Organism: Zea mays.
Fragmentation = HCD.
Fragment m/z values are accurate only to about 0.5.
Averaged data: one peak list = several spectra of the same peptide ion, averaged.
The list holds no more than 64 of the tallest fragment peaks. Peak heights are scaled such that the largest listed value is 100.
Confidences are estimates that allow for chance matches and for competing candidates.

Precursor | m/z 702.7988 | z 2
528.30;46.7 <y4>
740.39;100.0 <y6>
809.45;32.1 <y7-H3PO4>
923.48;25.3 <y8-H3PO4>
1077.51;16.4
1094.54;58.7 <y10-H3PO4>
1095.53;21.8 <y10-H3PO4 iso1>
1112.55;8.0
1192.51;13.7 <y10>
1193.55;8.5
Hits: {"IVGNNS[+79.9663]PDSEHR": "99%"}
Modifications: phosphorylation on S6; Calculated mass: 1403.5831 Da; Intensity explained: 90%; Backbone bonds with an ion: 3 of 11; Stretches of unproven order: I1-V2, G3-S6, P7-D8, S9-R12